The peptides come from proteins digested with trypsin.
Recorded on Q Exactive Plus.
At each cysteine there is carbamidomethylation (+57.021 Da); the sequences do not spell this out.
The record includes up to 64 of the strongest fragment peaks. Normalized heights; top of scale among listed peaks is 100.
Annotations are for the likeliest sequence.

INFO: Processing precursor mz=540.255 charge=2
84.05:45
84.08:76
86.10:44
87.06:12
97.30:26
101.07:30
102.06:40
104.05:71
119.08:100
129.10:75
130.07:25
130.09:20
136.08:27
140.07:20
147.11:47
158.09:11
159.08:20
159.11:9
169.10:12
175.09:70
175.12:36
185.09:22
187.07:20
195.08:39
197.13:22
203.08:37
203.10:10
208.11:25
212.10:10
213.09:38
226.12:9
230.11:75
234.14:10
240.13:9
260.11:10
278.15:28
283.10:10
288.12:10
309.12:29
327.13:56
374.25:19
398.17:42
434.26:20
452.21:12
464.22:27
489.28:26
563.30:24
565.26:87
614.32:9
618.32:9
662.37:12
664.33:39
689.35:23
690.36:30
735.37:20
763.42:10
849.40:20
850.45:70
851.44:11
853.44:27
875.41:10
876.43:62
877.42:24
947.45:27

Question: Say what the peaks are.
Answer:
Imm-E-H2O	84.05
Imm-K-NH3	84.08
Imm-N	87.06
a1+	102.06
Imm-M	104.05
y1-H2O+	129.10
y1-NH3+	130.09
y1+	147.11
a2+	203.10
b2-H2O+	213.09
y2+	278.15
int. TGE	288.12
b3-H2O+	327.13
b4-H2O+	398.17
y4+	464.22
y5+	565.26
y6+	664.33
y7+	735.37
y8+	849.40

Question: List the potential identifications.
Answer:
- ETNAVTGEMK, probability 99%

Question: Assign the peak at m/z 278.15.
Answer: m/z 278.15 corresponds to y2+, i.e. the last 2 residues (MK), charge 1+.

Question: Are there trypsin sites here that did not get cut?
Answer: No missed cleavages.

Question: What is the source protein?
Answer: Uncharacterized protein (TGGT1_228770, S7WDD4), residues 464 to 473.